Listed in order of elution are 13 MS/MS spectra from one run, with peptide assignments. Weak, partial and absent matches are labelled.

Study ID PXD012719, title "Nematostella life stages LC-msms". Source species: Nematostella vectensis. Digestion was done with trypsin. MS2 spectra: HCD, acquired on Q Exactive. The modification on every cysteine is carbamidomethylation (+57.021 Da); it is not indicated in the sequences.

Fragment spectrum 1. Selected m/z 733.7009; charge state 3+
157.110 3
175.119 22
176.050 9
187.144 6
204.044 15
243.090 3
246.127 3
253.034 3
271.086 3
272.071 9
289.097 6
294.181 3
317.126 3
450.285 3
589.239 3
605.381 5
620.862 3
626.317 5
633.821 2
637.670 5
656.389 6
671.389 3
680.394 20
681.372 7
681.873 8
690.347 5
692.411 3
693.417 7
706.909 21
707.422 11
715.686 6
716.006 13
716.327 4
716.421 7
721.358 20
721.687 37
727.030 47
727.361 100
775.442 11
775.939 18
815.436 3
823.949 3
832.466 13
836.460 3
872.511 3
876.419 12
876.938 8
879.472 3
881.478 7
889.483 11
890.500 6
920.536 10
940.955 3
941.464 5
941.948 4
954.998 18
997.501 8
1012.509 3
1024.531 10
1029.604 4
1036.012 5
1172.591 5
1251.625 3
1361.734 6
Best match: QCMNNHTATHILNFALRR selected as M+2
Reliability: probable, 90%
Alternatives: none
Assigned peaks: 175.119 y1, 620.862 y10++, 656.389 y11++, 706.909 y12++, 775.442 y13++, 832.466 y14++, 889.483 y15++, 954.998 y16++, 690.347 y17+++, 289.097 b2, 157.110 y1-H2O, 872.511 y7-NH3, 823.949 y14-NH3++, 271.086 b2-H2O, 272.071 b2-NH3, 589.239 b10-H2O++, 727.030 prec-H2O+++, 727.361 prec-NH3+++, 775.939 y13++ M+1

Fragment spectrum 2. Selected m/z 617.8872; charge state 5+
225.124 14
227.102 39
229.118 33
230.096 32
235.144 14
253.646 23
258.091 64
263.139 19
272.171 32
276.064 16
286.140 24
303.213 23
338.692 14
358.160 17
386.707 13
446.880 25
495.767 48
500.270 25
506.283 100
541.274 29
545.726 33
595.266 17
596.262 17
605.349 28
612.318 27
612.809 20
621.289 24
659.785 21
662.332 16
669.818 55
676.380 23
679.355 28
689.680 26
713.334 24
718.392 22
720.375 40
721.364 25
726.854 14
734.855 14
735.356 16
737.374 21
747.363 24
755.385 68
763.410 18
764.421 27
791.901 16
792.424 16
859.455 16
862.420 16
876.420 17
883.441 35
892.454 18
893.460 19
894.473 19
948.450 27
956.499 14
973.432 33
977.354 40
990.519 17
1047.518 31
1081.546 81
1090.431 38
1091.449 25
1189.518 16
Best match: DCSGGKGEGEIVELDISPCPTQPCTLHK selected as M+1
Reliability: probable, 90%
Alternatives: none
Assigned peaks: 755.385 y6, 883.441 y7, 1081.546 y9, 541.274 y9++, 621.289 y10++, 669.818 y11++, 446.880 y11+++, 713.334 y12++, 948.450 y16++, 276.064 b2, 977.354 b10, 1090.431 b11, 545.726 b11++, 1189.518 b12, 595.266 b12++, 659.785 b13++, 737.374 y6-H2O, 358.160 internal ELD

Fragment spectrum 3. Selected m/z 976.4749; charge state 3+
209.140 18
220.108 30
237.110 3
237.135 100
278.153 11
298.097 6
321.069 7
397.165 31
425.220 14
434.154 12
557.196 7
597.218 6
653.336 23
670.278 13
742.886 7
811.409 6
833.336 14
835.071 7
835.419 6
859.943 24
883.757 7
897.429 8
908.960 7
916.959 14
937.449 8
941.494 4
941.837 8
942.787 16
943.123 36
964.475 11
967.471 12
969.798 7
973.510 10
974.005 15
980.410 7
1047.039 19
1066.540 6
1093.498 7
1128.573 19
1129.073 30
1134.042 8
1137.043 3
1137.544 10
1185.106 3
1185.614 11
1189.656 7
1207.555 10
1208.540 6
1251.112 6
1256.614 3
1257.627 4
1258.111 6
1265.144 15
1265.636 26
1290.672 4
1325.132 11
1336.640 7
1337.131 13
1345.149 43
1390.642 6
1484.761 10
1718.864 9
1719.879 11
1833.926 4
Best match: VHCCLYFINPHGHGLRPVDVEFMK selected as M+2
Reliability: secure, 99%
Alternatives: none
Assigned peaks: 278.153 y2, 425.220 y3, 653.336 y5, 964.475 y8, 1290.672 y11, 1484.761 y13, 742.886 y13++, 811.409 y14++, 1718.864 y15, 859.943 y15++, 916.959 y16++, 973.510 y17++, 1047.039 y18++, 1128.573 y19++, 1185.106 y20++, 1265.144 y21++, 1345.149 y22++, 942.787 y23+++, 237.135 b2, 397.165 b3, 557.196 b4, 670.278 b5, 833.336 b6, 980.410 b7, 1093.498 b8, 1207.555 b9, 1137.043 b19++, 1251.112 b21++, 1256.614 y21-NH3++, 1336.640 y22-NH3++, 209.140 a2, 969.798 prec-H2O+++, 298.097 internal HC, 321.069 internal CC, 434.154 internal CCL, 597.218 internal CCLY, 943.123 y23+++ M+1, 974.005 y17++ M+1, 1129.073 y19++ M+1, 1137.544 b19++ M+1, 1185.614 y20++ M+1, 1265.636 y21++ M+1, 1337.131 y22-NH3++ M+1, 1719.879 y15 M+1

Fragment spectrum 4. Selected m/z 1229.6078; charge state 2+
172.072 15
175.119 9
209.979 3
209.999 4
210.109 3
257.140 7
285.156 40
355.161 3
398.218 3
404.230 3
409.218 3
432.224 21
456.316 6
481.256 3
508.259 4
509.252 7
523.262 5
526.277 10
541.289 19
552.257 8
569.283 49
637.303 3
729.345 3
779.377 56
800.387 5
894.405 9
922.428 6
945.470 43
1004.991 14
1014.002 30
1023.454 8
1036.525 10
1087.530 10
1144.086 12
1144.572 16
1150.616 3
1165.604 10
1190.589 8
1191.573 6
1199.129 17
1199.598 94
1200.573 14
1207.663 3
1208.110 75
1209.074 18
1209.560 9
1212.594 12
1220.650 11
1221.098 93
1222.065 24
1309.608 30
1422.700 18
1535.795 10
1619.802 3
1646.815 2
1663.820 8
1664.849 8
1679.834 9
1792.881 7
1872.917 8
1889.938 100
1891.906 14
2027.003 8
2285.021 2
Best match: [+43.0058]-QLFHPEQLITGKEDAANNYAR
Reliability: probable, 90%
Alternatives: none
Assigned peaks: 175.119 y1, 409.218 y3, 523.262 y4, 637.303 y5, 779.377 y7, 894.405 y8, 1023.454 y9, 1309.608 y12, 1422.700 y13, 1535.795 y14, 1663.820 y15, 1792.881 y16, 1889.938 y17, 945.470 y17++, 2027.003 y18, 1014.002 y18++, 1087.530 y19++, 1144.086 y20++, 172.072 b1, 285.156 b2, 432.224 b3, 569.283 b4, 1036.525 b8, 1679.834 b14, 1646.815 y15-NH3, 1872.917 y17-NH3, 1004.991 y18-H2O++, 552.257 b4-NH3, 404.230 a3, 541.289 a4, 1221.098 prec-NH3++, 355.161 internal PEQ, 398.218 internal LFH

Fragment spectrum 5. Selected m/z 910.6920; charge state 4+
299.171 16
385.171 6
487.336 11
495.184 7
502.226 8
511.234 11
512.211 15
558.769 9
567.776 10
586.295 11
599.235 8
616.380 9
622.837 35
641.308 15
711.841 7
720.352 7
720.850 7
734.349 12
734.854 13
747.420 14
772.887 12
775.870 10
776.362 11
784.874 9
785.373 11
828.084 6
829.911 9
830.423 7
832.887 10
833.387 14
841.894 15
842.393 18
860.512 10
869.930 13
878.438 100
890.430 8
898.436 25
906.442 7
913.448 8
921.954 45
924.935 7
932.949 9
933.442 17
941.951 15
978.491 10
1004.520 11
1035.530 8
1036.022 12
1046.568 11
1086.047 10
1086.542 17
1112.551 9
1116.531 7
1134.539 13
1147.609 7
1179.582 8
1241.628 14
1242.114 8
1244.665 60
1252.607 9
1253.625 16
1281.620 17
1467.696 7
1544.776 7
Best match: FNGGGHLNHSIFWTNLSPNGGGEPTGELMEAIKR selected as M+2
Reliability: secure, 98%
Alternatives: none
Assigned peaks: 487.336 y4, 616.380 y5, 747.420 y6, 860.512 y7, 1046.568 y9, 1147.609 y10, 1244.665 y11, 622.837 y11++, 1544.776 y15, 772.887 y15++, 829.911 y16++, 878.438 y17++, 921.954 y18++, 978.491 y19++, 1035.530 y20++, 1086.047 y21++, 1252.607 y23++, 511.234 b10++, 1134.539 b11, 567.776 b11++, 1281.620 b12, 641.308 b12++, 1467.696 b13, 734.349 b13++, 784.874 b14++, 841.894 b15++, 898.436 b16++, 941.951 b17++, 869.930 y17-NH3++, 913.448 y18-NH3++, 502.226 b10-H2O++, 1116.531 b11-H2O, 558.769 b11-H2O++, 775.870 b14-H2O++, 776.362 b14-NH3++, 832.887 b15-H2O++, 833.387 b15-NH3++, 932.949 b17-H2O++, 933.442 b17-NH3++, 1253.625 a12, 385.171 internal GEPT, 512.211 internal PNGGGE, 734.854 b13++ M+1, 785.373 b14++ M+1, 842.393 b15++ M+1, 1086.542 y21++ M+1

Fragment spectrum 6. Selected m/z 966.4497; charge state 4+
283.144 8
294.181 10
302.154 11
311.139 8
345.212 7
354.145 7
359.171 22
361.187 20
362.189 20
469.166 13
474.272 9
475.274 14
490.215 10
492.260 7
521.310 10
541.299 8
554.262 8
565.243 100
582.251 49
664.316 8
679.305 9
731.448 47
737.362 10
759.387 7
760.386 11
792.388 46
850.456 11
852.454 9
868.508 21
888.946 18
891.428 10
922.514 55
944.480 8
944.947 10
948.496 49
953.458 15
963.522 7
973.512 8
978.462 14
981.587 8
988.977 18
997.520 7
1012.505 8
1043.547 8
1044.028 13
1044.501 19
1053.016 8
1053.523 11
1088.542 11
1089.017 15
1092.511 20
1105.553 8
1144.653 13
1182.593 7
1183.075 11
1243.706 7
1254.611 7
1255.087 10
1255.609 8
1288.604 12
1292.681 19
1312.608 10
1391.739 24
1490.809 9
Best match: SHEDLPIWNFDGSSTAQ[+0.9840]AEGCNSDVYLHPINIFK
Reliability: uncertain, 55%
Alternatives: SHEDLPIWNFDGSSTAQAEGCNSDVYLHPINIFK selected as M+1 - uncertain, 40%
Assigned peaks (first sequence): 294.181 y2, 521.310 y4, 731.448 y6, 868.508 y7, 981.587 y8, 1144.653 y9, 1243.706 y10, 888.946 y15++, 953.458 y16++, 988.977 y17++, 1053.523 y18++, 1089.017 y19++, 1183.075 y21++, 1255.087 y23++, 1312.608 y24++, 354.145 b3, 469.166 b4, 582.251 b5, 679.305 b6, 792.388 b7, 978.462 b8, 1092.511 b9, 944.947 y16-NH3++, 1044.501 y18-H2O++

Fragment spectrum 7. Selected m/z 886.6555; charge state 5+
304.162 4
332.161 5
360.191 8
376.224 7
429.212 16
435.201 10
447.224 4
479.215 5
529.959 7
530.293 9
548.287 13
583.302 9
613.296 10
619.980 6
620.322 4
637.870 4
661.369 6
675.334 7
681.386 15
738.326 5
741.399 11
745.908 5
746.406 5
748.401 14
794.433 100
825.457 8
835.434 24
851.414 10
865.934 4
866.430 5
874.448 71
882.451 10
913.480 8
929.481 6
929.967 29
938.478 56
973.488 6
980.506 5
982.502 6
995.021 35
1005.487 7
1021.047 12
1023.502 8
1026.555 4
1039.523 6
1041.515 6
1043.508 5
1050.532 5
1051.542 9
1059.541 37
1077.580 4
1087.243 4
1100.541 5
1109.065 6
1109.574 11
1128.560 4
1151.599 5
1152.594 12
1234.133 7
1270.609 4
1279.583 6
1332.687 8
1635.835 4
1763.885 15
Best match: VLYACMLTAKPCLLEPVYSVEIQCPESAVGGIYGVLNRR selected as M+3
Reliability: probable, 90%
Alternatives: none
Assigned peaks: 637.870 y12++, 681.386 y13++, 745.908 y14++, 794.433 y15++, 529.959 y15+++, 874.448 y16++, 583.302 y16+++, 938.478 y17++, 995.021 y18++, 1059.541 y19++, 1152.594 y21++, 1234.133 y22++, 376.224 b3, 738.326 b6, 851.414 b7, 1023.502 b9, 1151.599 b10, 1763.885 b15, 882.451 b15++, 980.506 b17++, 865.934 y16-NH3++, 929.481 y17-H2O++, 929.967 y17-NH3++, 1050.532 y19-H2O++, 1005.487 b9-H2O, 360.191 internal PVY, 447.224 internal PVYS, 479.215 internal YSVE, 675.334 internal PVYSVE, 530.293 y15+++ M+1, 746.406 y14++ M+1, 866.430 y16-NH3++ M+1

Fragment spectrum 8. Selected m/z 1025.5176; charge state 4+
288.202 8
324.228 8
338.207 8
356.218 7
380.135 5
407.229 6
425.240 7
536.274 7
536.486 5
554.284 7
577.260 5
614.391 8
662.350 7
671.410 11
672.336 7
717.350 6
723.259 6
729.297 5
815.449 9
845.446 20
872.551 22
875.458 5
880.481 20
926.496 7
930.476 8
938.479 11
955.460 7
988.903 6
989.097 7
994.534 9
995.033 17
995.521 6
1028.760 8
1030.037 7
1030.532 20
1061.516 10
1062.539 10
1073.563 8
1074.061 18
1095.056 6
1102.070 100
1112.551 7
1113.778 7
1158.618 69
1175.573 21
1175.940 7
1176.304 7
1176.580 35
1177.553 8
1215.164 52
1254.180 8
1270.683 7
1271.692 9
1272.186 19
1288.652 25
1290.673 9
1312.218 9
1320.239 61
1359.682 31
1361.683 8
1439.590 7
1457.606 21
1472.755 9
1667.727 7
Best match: ELLSEYGYDGDNTPIIIGSALCALEGKNDDLGINSIKK selected as M+3
Reliability: probable, 90%
Alternatives: none
Assigned peaks: 872.551 y8, 994.534 y18++, 1030.037 y19++, 1073.563 y20++, 1102.070 y21++, 1158.618 y22++, 1215.164 y23++, 1271.692 y24++, 1320.239 y25++, 880.481 y25+++, 1175.573 y33+++, 356.218 b3, 1457.606 b13, 1667.727 b15, 338.207 b3-H2O, 425.240 b4-H2O, 554.284 b5-H2O, 717.350 b6-H2O, 1439.590 b13-H2O, 324.228 internal PII, 995.033 y18++ M+1, 1030.532 y19++ M+1, 1074.061 y20++ M+1, 1272.186 y24++ M+1

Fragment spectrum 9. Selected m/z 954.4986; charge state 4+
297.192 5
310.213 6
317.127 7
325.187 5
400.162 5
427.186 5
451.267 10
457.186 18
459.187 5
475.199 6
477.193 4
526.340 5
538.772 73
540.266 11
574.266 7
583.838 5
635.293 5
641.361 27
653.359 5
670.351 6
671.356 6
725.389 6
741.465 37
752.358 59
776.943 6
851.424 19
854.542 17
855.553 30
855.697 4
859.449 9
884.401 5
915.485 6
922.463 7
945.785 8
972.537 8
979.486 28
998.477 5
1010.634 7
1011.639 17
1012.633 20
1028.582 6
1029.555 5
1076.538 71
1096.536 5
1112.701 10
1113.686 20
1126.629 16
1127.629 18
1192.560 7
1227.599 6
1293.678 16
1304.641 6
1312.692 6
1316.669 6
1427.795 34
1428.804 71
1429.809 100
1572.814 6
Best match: ELDSLLADEQLSSCPVLILGNKIDIPGAVGEDYIR selected as M+2
Reliability: probable, 90%
Alternatives: none
Assigned peaks: 451.267 y3, 752.358 y6, 851.424 y7, 922.463 y8, 979.486 y9, 1076.538 y10, 538.772 y10++, 1304.641 y12, 915.485 y17++, 1028.582 y19++, 1126.629 y21++, 1293.678 y24++, 671.356 b6, 1227.599 b11, 1312.692 b24++, 427.186 b4-H2O, 540.266 b5-H2O, 653.359 b6-H2O, 1096.536 b10-H2O, 310.213 internal PVL, 325.187 internal PGAV

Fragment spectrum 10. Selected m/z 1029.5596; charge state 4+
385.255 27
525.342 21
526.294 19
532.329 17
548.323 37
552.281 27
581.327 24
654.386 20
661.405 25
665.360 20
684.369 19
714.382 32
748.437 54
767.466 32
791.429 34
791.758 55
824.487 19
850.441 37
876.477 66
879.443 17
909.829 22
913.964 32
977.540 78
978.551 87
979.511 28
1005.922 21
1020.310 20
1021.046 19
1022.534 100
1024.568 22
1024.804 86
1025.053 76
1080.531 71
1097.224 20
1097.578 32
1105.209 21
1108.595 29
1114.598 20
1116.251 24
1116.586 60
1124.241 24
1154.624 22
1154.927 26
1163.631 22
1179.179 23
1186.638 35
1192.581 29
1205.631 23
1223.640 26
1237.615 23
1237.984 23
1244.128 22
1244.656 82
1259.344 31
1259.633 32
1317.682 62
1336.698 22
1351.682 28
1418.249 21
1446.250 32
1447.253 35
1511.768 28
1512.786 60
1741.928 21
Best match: KPLSVELGPGIMGSIFDGIQRPLKDINEMTQSIYIPR selected as M+2
Reliability: secure, 99%
Alternatives: none
Assigned peaks: 385.255 y3, 548.323 y4, 661.405 y5, 748.437 y6, 876.477 y7, 977.540 y8, 1108.595 y9, 1237.615 y10, 1351.682 y11, 1186.638 y20++, 791.429 y20+++, 1317.682 y22++, 1446.250 y25++, 1511.768 y26++, 1097.224 y29+++, 1116.251 y30+++, 525.342 b5, 654.386 b6, 767.466 b7, 824.487 b8, 978.551 b10, 1741.928 b17, 1024.568 prec-H2O++++, 1024.804 prec-NH3++++, 791.758 y20+++ M+1, 1025.053 prec-NH3++++ M+1, 1116.586 y30+++ M+1

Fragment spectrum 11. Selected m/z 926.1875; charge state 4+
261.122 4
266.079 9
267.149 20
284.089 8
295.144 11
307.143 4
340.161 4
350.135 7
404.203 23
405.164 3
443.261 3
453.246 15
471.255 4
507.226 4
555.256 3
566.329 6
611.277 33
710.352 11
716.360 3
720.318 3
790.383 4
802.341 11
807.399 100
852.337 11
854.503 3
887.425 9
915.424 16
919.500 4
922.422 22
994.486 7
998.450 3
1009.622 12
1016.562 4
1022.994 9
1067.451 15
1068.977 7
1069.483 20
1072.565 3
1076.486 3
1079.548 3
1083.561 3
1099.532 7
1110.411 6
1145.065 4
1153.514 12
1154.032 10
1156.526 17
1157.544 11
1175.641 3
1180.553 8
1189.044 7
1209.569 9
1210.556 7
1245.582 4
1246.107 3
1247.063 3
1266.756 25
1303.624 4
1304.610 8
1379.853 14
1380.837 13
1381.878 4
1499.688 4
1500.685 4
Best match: FFPYYTYNILAGLDSEGKGCVFSFDPVGSYER selected as M+3
Reliability: probable, 90%
Alternatives: none
Assigned peaks: 611.277 y5, 710.352 y6, 807.399 y7, 404.203 y7++, 922.422 y8, 1069.483 y9, 1156.526 y10, 1153.514 y21++, 1189.044 y22++, 1245.582 y23++, 994.486 y27+++, 295.144 b2, 555.256 b4, 1209.569 b9, 790.383 y7-NH3, 1304.610 b10-H2O, 267.149 a2, 261.122 internal PY, 350.135 internal SFD, 802.341 internal PYYTYN

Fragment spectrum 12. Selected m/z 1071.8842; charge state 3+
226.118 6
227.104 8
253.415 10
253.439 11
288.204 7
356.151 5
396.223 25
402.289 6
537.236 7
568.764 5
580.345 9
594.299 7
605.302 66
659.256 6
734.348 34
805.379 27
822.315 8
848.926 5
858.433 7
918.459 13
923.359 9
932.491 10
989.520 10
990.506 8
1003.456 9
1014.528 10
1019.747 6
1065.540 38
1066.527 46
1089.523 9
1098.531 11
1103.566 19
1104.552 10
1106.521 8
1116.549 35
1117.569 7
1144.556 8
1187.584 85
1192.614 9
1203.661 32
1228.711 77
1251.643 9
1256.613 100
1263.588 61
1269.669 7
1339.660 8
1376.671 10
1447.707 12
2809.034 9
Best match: no confident match

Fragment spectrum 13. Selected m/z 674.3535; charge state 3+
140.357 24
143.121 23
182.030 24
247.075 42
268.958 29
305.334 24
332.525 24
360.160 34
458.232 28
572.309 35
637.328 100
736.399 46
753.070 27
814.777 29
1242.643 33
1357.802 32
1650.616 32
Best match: N[+0.9840]MIIVPEMIGSVVGVYNGK
Reliability: probable, 90%
Alternatives: none
Assigned peaks: 637.328 y6, 736.399 y7, 247.075 b2, 360.160 b3, 572.309 b5